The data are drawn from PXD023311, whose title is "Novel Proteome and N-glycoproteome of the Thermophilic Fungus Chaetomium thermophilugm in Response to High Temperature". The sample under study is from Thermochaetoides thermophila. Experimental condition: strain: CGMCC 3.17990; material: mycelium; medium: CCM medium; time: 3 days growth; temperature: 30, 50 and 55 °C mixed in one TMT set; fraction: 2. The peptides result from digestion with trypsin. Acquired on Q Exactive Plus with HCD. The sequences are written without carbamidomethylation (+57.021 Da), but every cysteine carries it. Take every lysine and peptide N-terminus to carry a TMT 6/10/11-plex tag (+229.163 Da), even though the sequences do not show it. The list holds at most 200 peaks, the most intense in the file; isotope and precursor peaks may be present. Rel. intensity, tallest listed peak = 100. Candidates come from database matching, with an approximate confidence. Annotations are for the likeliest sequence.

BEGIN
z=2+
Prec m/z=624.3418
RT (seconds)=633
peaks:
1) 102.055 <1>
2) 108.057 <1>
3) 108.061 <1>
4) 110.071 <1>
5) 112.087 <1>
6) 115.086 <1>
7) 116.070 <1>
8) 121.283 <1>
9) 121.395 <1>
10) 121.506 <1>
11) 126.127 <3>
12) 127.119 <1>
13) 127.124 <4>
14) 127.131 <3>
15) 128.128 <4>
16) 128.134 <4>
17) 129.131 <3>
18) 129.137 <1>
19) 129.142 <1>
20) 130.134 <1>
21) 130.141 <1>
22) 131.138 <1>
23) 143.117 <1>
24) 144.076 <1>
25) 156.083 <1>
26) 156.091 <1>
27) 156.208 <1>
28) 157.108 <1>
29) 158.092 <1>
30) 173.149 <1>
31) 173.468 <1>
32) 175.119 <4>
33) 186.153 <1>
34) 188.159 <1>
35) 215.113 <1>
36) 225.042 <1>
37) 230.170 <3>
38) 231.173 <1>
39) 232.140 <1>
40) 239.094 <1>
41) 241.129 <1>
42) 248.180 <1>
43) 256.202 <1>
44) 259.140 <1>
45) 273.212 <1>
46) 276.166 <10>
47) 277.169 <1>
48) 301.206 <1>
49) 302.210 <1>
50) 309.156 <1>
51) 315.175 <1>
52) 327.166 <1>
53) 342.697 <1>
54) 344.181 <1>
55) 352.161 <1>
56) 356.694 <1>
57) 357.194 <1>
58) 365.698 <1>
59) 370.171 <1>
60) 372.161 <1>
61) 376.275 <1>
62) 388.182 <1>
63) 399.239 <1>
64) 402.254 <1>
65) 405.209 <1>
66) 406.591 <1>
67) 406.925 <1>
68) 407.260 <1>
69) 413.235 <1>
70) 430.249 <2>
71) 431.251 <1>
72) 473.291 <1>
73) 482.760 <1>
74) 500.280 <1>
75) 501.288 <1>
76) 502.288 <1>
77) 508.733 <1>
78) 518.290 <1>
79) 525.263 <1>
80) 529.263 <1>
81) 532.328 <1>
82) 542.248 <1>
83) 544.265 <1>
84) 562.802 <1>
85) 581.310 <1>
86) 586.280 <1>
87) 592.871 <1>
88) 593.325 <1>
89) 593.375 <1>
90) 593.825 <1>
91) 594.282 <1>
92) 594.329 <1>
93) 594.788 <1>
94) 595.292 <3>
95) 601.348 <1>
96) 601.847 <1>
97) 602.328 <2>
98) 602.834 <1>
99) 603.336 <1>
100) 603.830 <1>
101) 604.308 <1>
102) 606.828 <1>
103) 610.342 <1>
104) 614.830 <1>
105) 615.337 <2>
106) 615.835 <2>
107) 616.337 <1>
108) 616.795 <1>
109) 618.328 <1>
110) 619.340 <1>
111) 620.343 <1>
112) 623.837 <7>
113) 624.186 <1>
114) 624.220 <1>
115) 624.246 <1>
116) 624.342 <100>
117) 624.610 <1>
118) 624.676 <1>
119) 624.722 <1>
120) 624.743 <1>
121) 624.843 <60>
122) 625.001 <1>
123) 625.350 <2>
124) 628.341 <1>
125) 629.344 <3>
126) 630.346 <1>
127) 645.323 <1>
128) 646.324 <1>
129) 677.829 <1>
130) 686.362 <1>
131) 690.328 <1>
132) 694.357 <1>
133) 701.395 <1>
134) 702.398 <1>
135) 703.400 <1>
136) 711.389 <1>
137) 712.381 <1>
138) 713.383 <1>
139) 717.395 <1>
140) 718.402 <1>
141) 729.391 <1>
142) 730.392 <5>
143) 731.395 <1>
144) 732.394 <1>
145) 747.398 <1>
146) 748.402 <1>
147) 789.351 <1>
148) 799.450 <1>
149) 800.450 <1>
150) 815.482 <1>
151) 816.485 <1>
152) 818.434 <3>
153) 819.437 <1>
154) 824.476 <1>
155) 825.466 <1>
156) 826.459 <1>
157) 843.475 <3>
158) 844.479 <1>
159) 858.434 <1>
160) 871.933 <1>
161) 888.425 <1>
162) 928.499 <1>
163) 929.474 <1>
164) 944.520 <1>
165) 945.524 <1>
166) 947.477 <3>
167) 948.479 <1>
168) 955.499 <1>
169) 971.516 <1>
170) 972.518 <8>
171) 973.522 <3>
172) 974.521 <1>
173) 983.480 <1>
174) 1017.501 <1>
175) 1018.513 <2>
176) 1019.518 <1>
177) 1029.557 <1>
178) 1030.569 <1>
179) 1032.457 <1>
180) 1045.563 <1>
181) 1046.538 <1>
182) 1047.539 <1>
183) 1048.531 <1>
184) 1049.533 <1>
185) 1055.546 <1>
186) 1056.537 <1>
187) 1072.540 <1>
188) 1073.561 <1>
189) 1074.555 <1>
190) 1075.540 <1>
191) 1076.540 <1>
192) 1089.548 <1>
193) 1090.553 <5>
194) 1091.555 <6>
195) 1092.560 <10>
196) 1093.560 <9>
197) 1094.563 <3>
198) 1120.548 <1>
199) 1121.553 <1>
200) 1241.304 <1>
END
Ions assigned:
102.06  E immonium
112.09  R-NH3 immonium
126.13  reporter
127.12  reporter
127.12  reporter
127.13  reporter
128.13  reporter
128.13  reporter
129.13  reporter
129.14  reporter
129.14  reporter
130.13  reporter
130.14  reporter
131.14  reporter
157.11  y1-H2O+
158.09  y1-NH3+
175.12  y1+
230.17  intact tag
231.17  intact tag isotope
259.14  y2-NH3+
273.21  a1+
276.17  y2+
277.17  y2+ isotope
301.21  b1+
302.21  b1+ isotope
344.18  int TLE
388.18  y3-NH3+
402.25  a2+
405.21  y3+
430.25  b2+
431.25  b2+ isotope
473.29  a3+
500.28  y4-H2O+
501.29  b3+
502.29  b3+ isotope
518.29  y4+
601.35  a4+
615.34  parent-H2O++
615.84  parent-H2O++ isotope
616.34  parent-H2O++ 2nd isotope
619.34  y5+
620.34  y5+ isotope
624.34  parent++
629.34  b4+
630.35  b4+ isotope
702.40  a5+
703.40  a5+ isotope
712.38  b5-H2O+
713.38  b5-H2O+ isotope
729.39  y6-H2O+
730.39  b5+
731.40  b5+ isotope
732.39  b5+ 2nd isotope
747.40  y6+
748.40  y6+ isotope
815.48  a6+
816.49  a6+ isotope
818.43  y7+
819.44  y7+ isotope
825.47  b6-H2O+
843.48  b6+
844.48  b6+ isotope
929.47  y8-H2O+
944.52  a7+
945.52  a7+ isotope
947.48  y8+
948.48  y8+ isotope
955.50  b7-NH3+
972.52  b7+
973.52  b7+ isotope
974.52  b7+ 2nd isotope
1045.56  a8+
1055.55  b8-H2O+
1073.56  b8+
1074.56  b8+ isotope
Peptide call: AEAQTLETR
Assignment confidence: 0.99
Explained intensity: 58%; Cleavages seen: 8 of 8; Residues whose order the peaks leave open: none